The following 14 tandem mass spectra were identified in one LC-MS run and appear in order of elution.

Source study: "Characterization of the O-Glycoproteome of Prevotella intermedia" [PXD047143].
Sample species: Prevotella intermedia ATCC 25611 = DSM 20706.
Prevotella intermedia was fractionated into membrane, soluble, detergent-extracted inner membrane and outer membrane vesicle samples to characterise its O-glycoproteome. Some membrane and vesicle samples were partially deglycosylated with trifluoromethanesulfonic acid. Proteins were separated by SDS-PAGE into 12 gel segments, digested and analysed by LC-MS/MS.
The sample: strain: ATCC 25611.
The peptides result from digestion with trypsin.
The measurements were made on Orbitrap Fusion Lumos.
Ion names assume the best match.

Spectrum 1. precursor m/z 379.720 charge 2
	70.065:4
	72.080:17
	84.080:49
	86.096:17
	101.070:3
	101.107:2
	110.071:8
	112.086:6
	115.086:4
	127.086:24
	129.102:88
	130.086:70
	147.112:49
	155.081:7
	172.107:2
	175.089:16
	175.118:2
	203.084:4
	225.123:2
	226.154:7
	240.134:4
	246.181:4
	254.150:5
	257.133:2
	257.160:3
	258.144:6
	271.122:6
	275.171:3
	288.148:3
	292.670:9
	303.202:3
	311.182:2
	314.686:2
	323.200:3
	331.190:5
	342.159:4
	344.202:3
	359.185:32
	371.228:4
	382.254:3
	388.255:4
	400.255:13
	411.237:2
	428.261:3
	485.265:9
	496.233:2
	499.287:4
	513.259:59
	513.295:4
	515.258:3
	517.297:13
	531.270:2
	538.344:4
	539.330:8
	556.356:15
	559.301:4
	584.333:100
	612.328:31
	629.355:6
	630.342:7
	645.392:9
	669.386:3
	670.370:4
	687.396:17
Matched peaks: 70.065 -> imm(P); 72.080 -> imm(V); 84.080 -> imm(K-NH3); 101.107 -> imm(K); 112.086 -> imm(R-NH3); 127.086 -> internal PG-CO; 129.102 -> y1-H2O; 130.086 -> y1-NH3; 147.112 -> y1; 155.081 -> internal PG; 175.089 -> a2; 203.084 -> b2; 246.181 -> y2; 254.150 -> internal PGV; 257.133 -> b5 2+; 288.148 -> internal MR; 303.202 -> y3; 311.182 -> internal RPG; 331.190 -> a3; 342.159 -> b3-NH3; 344.202 -> y6 2+; 359.185 -> b3; 400.255 -> y4; 485.265 -> a5; 496.233 -> b5-NH3; 513.259 -> b5; 539.330 -> y5-NH3; 556.356 -> y5; 584.333 -> a6; 612.328 -> b6; 670.370 -> y6-NH3; 687.396 -> y6
Candidate: AMRPGVK
Reliability: 99%

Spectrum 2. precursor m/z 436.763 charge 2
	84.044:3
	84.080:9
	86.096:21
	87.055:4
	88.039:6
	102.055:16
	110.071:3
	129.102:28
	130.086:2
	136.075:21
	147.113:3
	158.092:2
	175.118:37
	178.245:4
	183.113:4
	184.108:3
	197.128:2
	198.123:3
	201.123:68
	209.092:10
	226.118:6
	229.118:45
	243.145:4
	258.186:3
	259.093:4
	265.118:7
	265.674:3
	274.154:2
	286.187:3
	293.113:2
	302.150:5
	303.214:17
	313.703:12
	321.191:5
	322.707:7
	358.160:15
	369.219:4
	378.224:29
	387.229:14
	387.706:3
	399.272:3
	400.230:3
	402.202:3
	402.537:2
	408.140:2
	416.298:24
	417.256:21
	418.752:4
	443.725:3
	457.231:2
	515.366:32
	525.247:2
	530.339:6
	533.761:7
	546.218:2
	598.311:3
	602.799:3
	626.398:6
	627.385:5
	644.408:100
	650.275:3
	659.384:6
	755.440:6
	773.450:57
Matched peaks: 84.044 -> imm(E-H2O); 84.080 -> imm(K-NH3); 86.096 -> imm(L/I); 102.055 -> imm(E); 158.092 -> y1-NH3; 175.118 -> y1; 201.123 -> a2; 229.118 -> b2; 258.186 -> y4 2+; 259.093 -> internal EE; 286.187 -> y2-NH3; 303.214 -> y2; 313.703 -> y5-H2O 2+; 322.707 -> y5 2+; 358.160 -> b3; 378.224 -> y6-H2O 2+; 387.229 -> y6 2+; 399.272 -> y3-NH3; 416.298 -> y3; 457.231 -> b4; 515.366 -> y4; 626.398 -> y5-H2O; 627.385 -> y5-NH3; 644.408 -> y5; 755.440 -> y6-H2O; 773.450 -> y6
Candidate: VEEVIKR
Reliability: 99%
Apparently also in the isolation window: NKYEDEINKR (3+), giving 243.145 -> b2; 417.256 -> y3; 530.339 -> y4; 650.275 -> b5; 659.384 -> y5

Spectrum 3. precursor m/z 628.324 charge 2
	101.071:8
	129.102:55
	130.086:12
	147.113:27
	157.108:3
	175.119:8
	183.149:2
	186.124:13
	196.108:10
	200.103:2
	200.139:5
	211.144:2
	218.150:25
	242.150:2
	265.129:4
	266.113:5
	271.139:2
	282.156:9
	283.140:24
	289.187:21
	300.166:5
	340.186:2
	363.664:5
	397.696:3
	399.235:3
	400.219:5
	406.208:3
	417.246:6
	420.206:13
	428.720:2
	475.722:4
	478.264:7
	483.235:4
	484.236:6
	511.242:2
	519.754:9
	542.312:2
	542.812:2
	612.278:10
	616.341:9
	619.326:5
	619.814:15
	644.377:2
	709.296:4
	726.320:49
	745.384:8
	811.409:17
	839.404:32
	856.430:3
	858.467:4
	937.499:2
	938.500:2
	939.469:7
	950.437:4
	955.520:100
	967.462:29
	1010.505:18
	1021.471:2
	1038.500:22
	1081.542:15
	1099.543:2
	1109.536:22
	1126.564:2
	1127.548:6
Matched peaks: 101.071 -> imm(Q); 129.102 -> y1-H2O; 130.086 -> y1-NH3; 147.113 -> y1; 200.103 -> internal QA; 200.139 -> y2-H2O; 218.150 -> y2; 242.150 -> internal IQ; 271.139 -> internal QAA; 289.187 -> y3; 363.664 -> b5 2+; 399.235 -> y4-H2O; 400.219 -> y4-NH3; 417.246 -> y4; 420.206 -> b6 2+; 475.722 -> b7-NH3 2+; 483.235 -> b3; 484.236 -> b7 2+; 511.242 -> b8-NH3 2+; 519.754 -> b8 2+; 612.278 -> b4; 619.814 -> precursor-NH3 2+; 644.377 -> y6; 709.296 -> b5-NH3; 726.320 -> b5; 811.409 -> a6; 839.404 -> b6; 939.469 -> a7; 950.437 -> b7-NH3; 967.462 -> b7; 1010.505 -> a8; 1021.471 -> b8-NH3; 1038.500 -> b8; 1081.542 -> a9; 1099.543 -> y9; 1109.536 -> b9
Candidate: RYYENIQAAK
Reliability: 99%
Apparently also in the isolation window: NGKPIEGAVVDR (2+), giving 175.119 -> y1; 300.166 -> b3; 616.341 -> y6; 745.384 -> y7; 858.467 -> y8; 955.520 -> y9

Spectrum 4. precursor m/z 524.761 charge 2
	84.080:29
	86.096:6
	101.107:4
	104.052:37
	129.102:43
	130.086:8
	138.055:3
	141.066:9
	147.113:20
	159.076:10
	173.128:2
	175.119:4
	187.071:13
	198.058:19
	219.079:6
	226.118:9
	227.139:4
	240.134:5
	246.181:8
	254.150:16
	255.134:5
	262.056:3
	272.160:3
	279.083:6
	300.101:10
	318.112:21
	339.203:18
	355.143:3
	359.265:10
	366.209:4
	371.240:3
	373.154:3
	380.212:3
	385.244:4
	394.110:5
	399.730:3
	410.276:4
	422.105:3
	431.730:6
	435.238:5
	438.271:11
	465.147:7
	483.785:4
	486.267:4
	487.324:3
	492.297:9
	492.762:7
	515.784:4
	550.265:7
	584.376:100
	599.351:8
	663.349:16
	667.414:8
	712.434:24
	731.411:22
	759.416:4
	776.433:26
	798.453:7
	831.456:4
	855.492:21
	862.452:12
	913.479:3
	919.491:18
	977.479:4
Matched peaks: 84.080 -> imm(K-NH3); 86.096 -> imm(L/I); 101.107 -> imm(K); 104.052 -> imm(M); 129.102 -> y1-H2O; 130.086 -> y1-NH3; 147.113 -> y1; 159.076 -> a2; 187.071 -> b2; 226.118 -> internal PQ; 246.181 -> y2; 279.083 -> internal MM[Oxidation]; 300.101 -> b3-H2O; 318.112 -> b3; 339.203 -> internal PQL; 359.265 -> y3; 366.209 -> y6 2+; 373.154 -> internal M[Oxidation]PQ; 394.110 -> internal DMM[Oxidation]; 399.730 -> y7-CH4SO 2+; 431.730 -> y7 2+; 438.271 -> internal PQLV; 465.147 -> b4; 487.324 -> y4; 492.762 -> precursor-CH4SO 2+; 584.376 -> y5; 667.414 -> y6-CH4SO; 731.411 -> y6; 798.453 -> y7-CH4SO; 862.452 -> y7; 913.479 -> y8-CH4SO; 977.479 -> y8
Candidate: ADMM[Oxidation]PQLVK
Reliability: 99%

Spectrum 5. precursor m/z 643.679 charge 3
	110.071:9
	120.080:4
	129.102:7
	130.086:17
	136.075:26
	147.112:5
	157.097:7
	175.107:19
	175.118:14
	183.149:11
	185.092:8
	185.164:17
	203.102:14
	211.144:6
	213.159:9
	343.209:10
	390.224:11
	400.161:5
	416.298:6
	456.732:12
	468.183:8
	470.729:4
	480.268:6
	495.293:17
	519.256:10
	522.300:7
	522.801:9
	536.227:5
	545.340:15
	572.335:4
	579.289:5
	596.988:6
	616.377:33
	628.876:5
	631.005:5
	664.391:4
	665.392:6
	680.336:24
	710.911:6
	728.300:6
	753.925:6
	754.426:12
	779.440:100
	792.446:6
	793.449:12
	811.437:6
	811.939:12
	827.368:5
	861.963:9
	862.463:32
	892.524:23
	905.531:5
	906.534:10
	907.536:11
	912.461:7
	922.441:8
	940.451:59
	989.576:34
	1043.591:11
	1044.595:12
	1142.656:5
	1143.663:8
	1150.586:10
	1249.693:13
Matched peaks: 110.071 -> imm(H); 136.075 -> imm(Y); 175.118 -> y1; 183.149 -> internal PI-CO; 185.164 -> a2; 211.144 -> internal PI; 213.159 -> b2; 390.224 -> y6 2+; 416.298 -> y3; 468.183 -> internal NDHT; 470.729 -> b8 2+; 495.293 -> y8 2+; 519.256 -> b9 2+; 545.340 -> y4; 579.289 -> b5; 616.377 -> y5; 680.336 -> b6; 779.440 -> y6; 892.524 -> y7; 912.461 -> a8; 922.441 -> b8-H2O; 940.451 -> b8; 989.576 -> y8; 1150.586 -> b10; 1249.693 -> y10
Candidate: VINDHTPYPIYAELKR
Reliability: 99%

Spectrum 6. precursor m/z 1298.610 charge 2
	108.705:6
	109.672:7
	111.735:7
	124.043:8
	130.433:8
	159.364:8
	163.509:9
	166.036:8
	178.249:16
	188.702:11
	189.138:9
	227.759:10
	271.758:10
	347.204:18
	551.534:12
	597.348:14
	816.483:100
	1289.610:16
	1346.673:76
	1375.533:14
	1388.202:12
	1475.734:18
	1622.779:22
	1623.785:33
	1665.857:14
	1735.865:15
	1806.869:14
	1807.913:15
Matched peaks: 347.204 -> y3; 597.348 -> y5; 1289.610 -> precursor-H2O 2+; 1346.673 -> y11; 1475.734 -> y12; 1622.779 -> y13; 1623.785 -> y13 13C; 1735.865 -> y14
Candidate: EKGEC[Carbamidomethyl]WAIFEPNQHC[Carbamidomethyl]IHITAR
Reliability: 90%

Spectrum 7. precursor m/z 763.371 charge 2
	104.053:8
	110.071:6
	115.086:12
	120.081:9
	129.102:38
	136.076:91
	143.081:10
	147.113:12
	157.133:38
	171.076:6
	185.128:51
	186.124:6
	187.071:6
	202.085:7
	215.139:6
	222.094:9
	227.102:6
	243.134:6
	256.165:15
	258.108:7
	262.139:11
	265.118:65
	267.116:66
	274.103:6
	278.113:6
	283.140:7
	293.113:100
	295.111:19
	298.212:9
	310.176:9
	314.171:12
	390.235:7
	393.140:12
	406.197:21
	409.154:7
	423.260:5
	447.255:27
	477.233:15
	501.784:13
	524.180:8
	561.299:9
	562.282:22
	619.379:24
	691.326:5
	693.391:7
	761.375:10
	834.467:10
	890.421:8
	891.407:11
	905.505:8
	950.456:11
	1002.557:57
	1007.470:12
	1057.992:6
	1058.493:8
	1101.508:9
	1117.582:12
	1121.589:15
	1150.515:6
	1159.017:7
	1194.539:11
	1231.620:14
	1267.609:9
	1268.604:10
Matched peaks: 104.053 -> imm(M); 129.102 -> y1-H2O; 136.076 -> imm(Y); 147.113 -> y1; 267.116 -> a2; 295.111 -> b2; 310.176 -> y2; 393.140 -> internal YND; 409.154 -> b3; 423.260 -> y3; 501.784 -> y9 2+; 524.180 -> b4; 619.379 -> y5; 834.467 -> y7; 905.505 -> y8; 1002.557 -> y9; 1117.582 -> y10; 1231.620 -> y11
Candidate: MYNDPATNPVLYK
Reliability: 99%

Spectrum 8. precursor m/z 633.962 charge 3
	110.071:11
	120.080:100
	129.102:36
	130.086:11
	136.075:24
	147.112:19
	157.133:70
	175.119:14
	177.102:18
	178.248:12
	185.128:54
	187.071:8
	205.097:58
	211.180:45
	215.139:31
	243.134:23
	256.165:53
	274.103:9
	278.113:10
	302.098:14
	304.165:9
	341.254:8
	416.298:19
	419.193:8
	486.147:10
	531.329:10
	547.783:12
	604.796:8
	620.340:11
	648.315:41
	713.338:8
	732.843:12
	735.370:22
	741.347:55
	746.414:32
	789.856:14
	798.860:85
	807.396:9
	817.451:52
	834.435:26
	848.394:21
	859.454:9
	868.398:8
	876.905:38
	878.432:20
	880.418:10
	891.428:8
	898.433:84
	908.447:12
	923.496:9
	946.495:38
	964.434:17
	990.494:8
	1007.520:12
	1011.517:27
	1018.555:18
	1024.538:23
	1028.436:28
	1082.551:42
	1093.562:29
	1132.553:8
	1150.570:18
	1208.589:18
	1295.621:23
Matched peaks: 120.080 -> imm(F); 175.119 -> y1; 177.102 -> a2; 187.071 -> internal GE; 205.097 -> b2; 274.103 -> internal GES; 302.098 -> internal DGE; 304.165 -> b3; 416.298 -> y3; 419.193 -> b4; 531.329 -> y4; 604.796 -> y10 2+; 648.315 -> y11 2+; 741.347 -> y13 2+; 746.414 -> y6; 789.856 -> y14-H2O 2+; 798.860 -> y14 2+; 817.451 -> y7; 848.394 -> y15 2+; 868.398 -> y16-NH3 2+; 876.905 -> y16 2+; 946.495 -> y8; 1093.562 -> y9; 1208.589 -> y10; 1295.621 -> y11
Candidate: FGVDGESDFEANTDKLR
Reliability: 99%

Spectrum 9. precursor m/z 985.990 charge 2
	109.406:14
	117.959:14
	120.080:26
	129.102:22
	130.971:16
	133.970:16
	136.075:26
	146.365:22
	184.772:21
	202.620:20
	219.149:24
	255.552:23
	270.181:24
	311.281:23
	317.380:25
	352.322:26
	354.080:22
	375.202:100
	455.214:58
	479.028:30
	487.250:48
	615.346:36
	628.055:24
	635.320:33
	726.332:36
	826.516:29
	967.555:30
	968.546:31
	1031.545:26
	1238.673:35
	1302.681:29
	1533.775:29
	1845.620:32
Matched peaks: 120.080 -> imm(F); 129.102 -> y1-H2O; 136.075 -> imm(Y); 219.149 -> a2; 270.181 -> internal VLG; 375.202 -> b3; 487.250 -> y4; 615.346 -> y5; 726.332 -> b6; 967.555 -> y9-CH4SO; 1031.545 -> y9; 1238.673 -> y12-CH4SO; 1302.681 -> y12
Candidate: FVQMYGDVVLGM[Oxidation]KPENK
Reliability: 90%

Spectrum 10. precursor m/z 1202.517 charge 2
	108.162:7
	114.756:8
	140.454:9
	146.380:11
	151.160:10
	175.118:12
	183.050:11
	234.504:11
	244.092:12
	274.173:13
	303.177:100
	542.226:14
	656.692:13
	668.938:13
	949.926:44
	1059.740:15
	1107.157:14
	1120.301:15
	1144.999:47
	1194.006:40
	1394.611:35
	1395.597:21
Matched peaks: 175.118 -> y1; 244.092 -> b2; 303.177 -> y3; 949.926 -> y17 2+; 1144.999 -> y20 2+; 1194.006 -> precursor-NH3 2+; 1394.611 -> y13
Candidate: DQFDQYGRPEVSMTMNSDGAR
Reliability: 90%

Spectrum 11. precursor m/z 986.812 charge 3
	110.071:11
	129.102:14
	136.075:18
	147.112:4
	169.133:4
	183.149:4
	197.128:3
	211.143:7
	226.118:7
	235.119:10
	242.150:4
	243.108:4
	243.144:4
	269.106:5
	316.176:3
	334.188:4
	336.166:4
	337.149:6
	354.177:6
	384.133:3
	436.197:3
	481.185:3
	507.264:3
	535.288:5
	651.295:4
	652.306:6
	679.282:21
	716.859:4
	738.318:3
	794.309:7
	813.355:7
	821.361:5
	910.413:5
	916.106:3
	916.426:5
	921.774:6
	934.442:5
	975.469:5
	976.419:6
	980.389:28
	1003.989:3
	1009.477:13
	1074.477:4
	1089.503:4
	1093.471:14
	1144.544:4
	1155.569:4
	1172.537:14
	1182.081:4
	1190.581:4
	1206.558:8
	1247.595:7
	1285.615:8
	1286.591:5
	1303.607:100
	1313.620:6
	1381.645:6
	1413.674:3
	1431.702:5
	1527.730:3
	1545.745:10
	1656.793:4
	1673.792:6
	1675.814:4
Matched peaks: 110.071 -> imm(H); 136.075 -> imm(Y); 169.133 -> a2; 183.149 -> internal PL-CO; 197.128 -> b2; 211.143 -> internal PL; 235.119 -> internal PH; 242.150 -> internal IQ; 243.108 -> internal QN; 243.144 -> internal NK; 269.106 -> internal HM; 316.176 -> b3-H2O; 334.188 -> b3; 384.133 -> internal HMD; 436.197 -> y3; 481.185 -> internal PHMD; 651.295 -> b6; 652.306 -> y10 2+; 679.282 -> y5; 794.309 -> y6; 821.361 -> b8-H2O; 934.442 -> b9-H2O; 975.469 -> y15 2+; 980.389 -> y7; 1003.989 -> y16 2+; 1009.477 -> b10; 1093.471 -> y8; 1144.544 -> a11; 1172.537 -> b11; 1206.558 -> y9; 1247.595 -> y21 2+; 1285.615 -> b12; 1286.591 -> y10-NH3; 1303.607 -> y10; 1381.645 -> y23 2+; 1413.674 -> b13; 1431.702 -> y11; 1527.730 -> b14; 1545.745 -> y12; 1656.793 -> y13-NH3; 1673.792 -> y13
Candidate: VPHMDATSIGYIQNKPLIWDNEC[Carbamidomethyl]TR
Reliability: 99%

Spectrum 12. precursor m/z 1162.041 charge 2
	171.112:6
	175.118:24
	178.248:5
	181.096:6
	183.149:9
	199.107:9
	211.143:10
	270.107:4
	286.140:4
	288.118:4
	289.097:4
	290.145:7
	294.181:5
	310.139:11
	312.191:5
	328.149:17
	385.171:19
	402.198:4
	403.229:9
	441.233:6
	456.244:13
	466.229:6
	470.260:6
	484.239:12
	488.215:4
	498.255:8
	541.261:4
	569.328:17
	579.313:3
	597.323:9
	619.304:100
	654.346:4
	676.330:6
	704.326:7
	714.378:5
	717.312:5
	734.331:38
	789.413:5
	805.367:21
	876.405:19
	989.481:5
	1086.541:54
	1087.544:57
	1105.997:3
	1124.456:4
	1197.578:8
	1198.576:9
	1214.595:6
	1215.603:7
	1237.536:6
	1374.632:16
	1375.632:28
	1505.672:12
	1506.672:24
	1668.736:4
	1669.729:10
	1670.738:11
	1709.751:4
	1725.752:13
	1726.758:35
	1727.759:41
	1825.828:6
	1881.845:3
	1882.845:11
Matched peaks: 175.118 -> y1; 183.149 -> a2; 211.143 -> b2; 270.107 -> internal TEG-H2O; 286.140 -> internal EGV; 288.118 -> internal TEG; 290.145 -> y2; 294.181 -> b3-H2O; 310.139 -> internal PTE-H2O; 312.191 -> b3; 328.149 -> internal PTE; 385.171 -> internal PTEG; 441.233 -> b4; 470.260 -> a5; 484.239 -> internal PTEGV; 498.255 -> b5; 541.261 -> internal PTEGVG; 569.328 -> a6; 579.313 -> b6-H2O; 597.323 -> b6; 654.346 -> b7; 1087.544 -> y10; 1197.578 -> y11-H2O; 1198.576 -> y11-NH3; 1215.603 -> y11; 1375.632 -> y12; 1506.672 -> y13; 1669.729 -> y14; 1670.738 -> y14 13C; 1709.751 -> y15-NH3; 1726.758 -> y15; 1727.759 -> y15 13C; 1825.828 -> y16; 1882.845 -> y17
Candidate: LPTEGVGYMC[Carbamidomethyl]QP[Oxidation]LAANSEVDR
Reliability: 99%

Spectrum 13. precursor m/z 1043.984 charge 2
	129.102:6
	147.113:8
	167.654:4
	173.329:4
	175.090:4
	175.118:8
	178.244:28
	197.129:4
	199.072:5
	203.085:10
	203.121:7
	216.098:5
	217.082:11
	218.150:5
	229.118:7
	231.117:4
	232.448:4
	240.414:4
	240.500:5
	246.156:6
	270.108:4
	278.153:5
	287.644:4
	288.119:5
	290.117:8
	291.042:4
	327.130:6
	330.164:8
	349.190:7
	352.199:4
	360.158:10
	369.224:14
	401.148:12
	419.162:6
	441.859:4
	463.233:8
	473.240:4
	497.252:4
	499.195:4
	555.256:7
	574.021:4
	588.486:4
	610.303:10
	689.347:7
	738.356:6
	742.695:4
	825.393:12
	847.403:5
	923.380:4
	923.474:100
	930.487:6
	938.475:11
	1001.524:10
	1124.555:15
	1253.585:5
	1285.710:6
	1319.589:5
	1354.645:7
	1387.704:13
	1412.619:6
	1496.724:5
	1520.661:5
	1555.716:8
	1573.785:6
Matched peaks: 129.102 -> y1-H2O; 147.113 -> y1; 175.090 -> a2; 203.085 -> b2; 270.108 -> internal ASE-H2O; 278.153 -> y2; 288.119 -> internal ASE; 290.117 -> b3; 330.164 -> internal SEL; 349.190 -> y3; 401.148 -> b4-H2O; 419.162 -> b4; 463.233 -> y4; 610.303 -> y5; 738.356 -> y6; 825.393 -> y7; 938.475 -> y8; 1124.555 -> y9; 1354.645 -> y11; 1555.716 -> y13
Candidate: MASELSNTEWLSQFNAMK
Reliability: 99%

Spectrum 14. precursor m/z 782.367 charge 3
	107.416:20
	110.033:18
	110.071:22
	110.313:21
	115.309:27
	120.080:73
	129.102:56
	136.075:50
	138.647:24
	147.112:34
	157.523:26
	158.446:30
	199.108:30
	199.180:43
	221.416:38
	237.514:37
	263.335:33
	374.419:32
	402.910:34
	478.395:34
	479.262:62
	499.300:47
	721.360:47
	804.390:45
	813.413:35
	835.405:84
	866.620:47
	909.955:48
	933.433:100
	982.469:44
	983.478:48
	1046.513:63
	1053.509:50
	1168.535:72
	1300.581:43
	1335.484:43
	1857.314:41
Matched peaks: 120.080 -> imm(F); 129.102 -> y1-H2O; 147.112 -> y1; 479.262 -> y5; 721.360 -> y7; 804.390 -> b8; 835.405 -> y8; 933.433 -> b9; 982.469 -> y9; 983.478 -> y9 13C; 1046.513 -> b10; 1053.509 -> y10; 1168.535 -> y11
Candidate: SM[Oxidation]ADKLAAEIMDAFNNQGGAFK
Reliability: 90%